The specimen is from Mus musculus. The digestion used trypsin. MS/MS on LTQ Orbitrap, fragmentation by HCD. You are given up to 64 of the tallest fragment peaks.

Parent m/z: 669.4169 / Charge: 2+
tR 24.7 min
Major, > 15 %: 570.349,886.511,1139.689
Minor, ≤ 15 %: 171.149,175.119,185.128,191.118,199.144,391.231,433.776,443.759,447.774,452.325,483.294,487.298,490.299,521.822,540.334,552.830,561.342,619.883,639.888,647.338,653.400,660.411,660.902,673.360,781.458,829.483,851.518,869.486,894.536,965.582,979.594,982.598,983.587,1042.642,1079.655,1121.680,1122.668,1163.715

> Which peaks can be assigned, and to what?
  570.349 y(10)++
  1139.689 y(10)
  886.511 y(8)
  171.149 a(2)
  619.883 y(11)++
  175.119 y(1)
  561.342 y(10)-H2O++
  521.822 y(9)++
  185.128 internal IA
  1042.642 y(9)
  673.360 y(6)
  487.298 y(4)
  199.144 b(2)
  1122.668 y(10)-NH3
  660.902 parent-NH3++
  829.483 y(7)
  452.325 b(4)
  490.299 b(9)++
  660.411 parent-H2O++
  653.400 internal PK(me2)GK(me2)GE
  869.486 y(8)-NH3
  979.594 b(9)
  443.759 y(8)++
  1121.680 y(10)-H2O
  1163.715 b(11)

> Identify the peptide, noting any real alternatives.
  VVPK(me2)GK(me2)GEQIAR	90%

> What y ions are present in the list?
y1, y4, y6, y7, y8, y9, y10 and y11.

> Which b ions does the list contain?
b2, b4, b9 and b11.

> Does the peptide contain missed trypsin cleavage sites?
No site was missed.

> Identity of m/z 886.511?
m/z 886.511 is assigned as y(8), that is, the last 8 residues (GKGEQIAR), charge 1+.